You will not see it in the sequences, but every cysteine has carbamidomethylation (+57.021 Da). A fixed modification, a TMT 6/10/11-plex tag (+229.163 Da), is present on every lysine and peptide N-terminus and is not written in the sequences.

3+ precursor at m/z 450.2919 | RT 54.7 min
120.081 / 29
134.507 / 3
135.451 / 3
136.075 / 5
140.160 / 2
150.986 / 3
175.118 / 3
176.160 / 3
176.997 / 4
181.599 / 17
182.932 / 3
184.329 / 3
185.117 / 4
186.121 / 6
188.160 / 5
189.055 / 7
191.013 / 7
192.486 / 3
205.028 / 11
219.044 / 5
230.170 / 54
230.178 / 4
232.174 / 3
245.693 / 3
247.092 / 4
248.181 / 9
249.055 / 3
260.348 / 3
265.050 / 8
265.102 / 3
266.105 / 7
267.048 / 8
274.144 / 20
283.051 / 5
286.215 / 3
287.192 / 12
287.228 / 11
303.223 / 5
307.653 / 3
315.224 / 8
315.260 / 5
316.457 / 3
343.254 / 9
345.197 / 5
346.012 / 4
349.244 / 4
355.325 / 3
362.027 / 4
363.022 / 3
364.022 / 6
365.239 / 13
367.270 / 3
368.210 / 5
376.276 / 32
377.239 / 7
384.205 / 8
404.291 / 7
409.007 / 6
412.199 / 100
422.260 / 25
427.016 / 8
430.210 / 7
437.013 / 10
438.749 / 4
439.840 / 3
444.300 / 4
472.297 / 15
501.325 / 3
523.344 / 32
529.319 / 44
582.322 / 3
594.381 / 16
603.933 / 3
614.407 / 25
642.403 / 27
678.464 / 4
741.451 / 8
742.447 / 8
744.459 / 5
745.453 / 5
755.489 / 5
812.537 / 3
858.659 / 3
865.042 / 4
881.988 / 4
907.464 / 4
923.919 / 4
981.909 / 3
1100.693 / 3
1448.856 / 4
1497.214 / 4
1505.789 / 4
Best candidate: LEGLLAFK - 99%
PTMs: only the fixed ones
Elemental formula: C59[13C]8H111N11[15N]2O15
Theoretical neutral mass: 1347.8532 Da
Mass error: +0.5 ppm
Intensity explained: 36%
Bonds covered: 7 of 7
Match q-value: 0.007
Source protein: Methylglutaconyl-CoA hydratase, mitochondrial (Auh, F1LU71)
Protein's organism: Rattus norvegicus
Observed mass: 1347.854 Da
Order not shown by the fragments: none
Assigned peaks: y(1) +K at 376.276 | y(2) +F at 523.344 | y(3) +A at 594.381 | b(1) +L at 343.254 | b(2) +E at 472.297 | b(3) +G at 529.319 | b(4) +L at 642.403 | b(5) +L at 755.489 | a(1) at 315.260 | a(2) at 444.300 | a(3) at 501.325 | a(4) at 614.407 | imm. F at 120.081 | whole tag at 230.170

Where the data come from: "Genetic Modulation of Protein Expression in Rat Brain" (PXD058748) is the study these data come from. The biological material was derived from Rattus norvegicus. Sample conditions: material: whole brain. The enzyme used for digestion was trypsin. The mass spectrometer used was Orbitrap Fusion, with HCD as the fragmentation method.